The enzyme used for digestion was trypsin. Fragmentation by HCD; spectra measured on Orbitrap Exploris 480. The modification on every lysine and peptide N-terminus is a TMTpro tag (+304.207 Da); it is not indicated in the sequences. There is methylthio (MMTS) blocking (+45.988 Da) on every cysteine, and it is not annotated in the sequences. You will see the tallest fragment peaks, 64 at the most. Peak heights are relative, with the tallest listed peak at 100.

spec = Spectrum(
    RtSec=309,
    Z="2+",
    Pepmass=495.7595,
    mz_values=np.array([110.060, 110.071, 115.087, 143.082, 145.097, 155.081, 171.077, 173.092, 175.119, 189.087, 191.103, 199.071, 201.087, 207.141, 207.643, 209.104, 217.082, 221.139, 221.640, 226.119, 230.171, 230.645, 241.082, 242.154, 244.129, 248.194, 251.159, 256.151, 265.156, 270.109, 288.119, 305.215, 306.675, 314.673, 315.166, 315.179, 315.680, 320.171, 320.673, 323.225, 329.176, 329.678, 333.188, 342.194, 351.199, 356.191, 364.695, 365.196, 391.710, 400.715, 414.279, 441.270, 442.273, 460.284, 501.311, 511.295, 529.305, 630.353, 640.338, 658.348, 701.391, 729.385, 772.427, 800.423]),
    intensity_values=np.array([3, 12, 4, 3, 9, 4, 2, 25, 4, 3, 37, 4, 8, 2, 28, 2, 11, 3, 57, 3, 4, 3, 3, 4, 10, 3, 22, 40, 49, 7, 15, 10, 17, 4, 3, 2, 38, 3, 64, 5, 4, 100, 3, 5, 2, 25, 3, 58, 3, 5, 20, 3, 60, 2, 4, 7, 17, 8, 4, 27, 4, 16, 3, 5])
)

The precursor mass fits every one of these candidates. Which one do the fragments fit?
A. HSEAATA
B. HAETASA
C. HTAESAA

A, peptide HSEAATA.

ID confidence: very likely, 95%
Assigned peaks: 191.10 is y2; 442.27 is b1; 529.31 is b2; 658.35 is b3; 729.39 is b4; 365.20 is b4++; 800.42 is b5; 400.72 is b5++; 173.09 is y2-H2O; 244.13 is y3-H2O; 315.17 is y4-H2O; 511.30 is b2-H2O; 640.34 is b3-H2O; 356.19 is b4-H2O++; 391.71 is b5-H2O++; 414.28 is a1; 501.31 is a2; 630.35 is a3; 701.39 is a4; 772.43 is a5; 270.11 is internal-SEA-H2O; 288.12 is internal-SEA; 110.07 is Imm-H; 305.22 is intact tag